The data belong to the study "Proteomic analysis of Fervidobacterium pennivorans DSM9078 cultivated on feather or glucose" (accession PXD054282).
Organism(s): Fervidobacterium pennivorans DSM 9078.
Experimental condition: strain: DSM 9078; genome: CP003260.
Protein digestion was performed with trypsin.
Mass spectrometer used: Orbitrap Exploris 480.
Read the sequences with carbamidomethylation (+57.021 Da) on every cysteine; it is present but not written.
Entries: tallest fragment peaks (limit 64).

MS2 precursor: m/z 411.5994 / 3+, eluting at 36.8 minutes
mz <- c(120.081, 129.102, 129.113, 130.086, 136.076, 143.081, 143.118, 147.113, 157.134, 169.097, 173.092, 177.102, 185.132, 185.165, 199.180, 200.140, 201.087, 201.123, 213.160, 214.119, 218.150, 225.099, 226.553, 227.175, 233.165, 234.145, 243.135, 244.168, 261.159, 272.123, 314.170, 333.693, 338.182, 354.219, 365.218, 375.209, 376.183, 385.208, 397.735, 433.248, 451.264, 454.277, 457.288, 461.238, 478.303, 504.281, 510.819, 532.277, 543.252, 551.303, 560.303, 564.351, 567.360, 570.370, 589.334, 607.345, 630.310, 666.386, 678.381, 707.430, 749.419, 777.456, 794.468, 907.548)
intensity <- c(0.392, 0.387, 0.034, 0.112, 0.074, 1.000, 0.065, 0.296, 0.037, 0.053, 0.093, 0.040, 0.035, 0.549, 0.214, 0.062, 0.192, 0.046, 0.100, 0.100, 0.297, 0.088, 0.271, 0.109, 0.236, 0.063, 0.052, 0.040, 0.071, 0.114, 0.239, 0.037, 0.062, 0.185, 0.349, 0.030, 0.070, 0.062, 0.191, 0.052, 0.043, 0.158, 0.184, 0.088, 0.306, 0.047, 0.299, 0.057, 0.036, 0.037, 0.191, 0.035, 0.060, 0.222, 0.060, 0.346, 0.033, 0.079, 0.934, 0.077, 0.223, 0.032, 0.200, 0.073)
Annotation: 147.113 = y1 +K | 244.168 = y2 +P | 457.288 = y4 +GR | 570.370 = y5 +L | 707.430 = y6 +H | 354.219 = y6++ | 794.468 = y7 +S | 397.735 = y7++ | 907.548 = y8 +L | 454.277 = y8++ | 510.819 = y9++ +L | 567.360 = y10++ +I | 213.160 = b2 +VI | 129.102 = y1-H2O | 130.086 = y1-NH3 | 185.165 = a2 | 338.182 = int(LSH) | 451.264 = int(LLSH) | 129.113 = imm. R
Suggested sequence: VILLSHLGRPK
Confidence in the match: confident
Molecular formula: C57H101N17O13; Calculated mass: 1231.7765 Da; Precursor mass error: -0.1 ppm; Cleavages seen: 9 of 10; Protein match: Phosphoglycerate kinase (pgk, H9UA74); Position in protein: 54-64; Species: Fervidobacterium pennivorans
Probably mixed in: AAAELFAK [z=2] - 143.081 = b2 | 214.119 = b3 | 218.150 = y2 | 365.218 = y3 | 478.303 = y4 | 607.345 = y5 | 678.381 = y6 | 749.419 = y7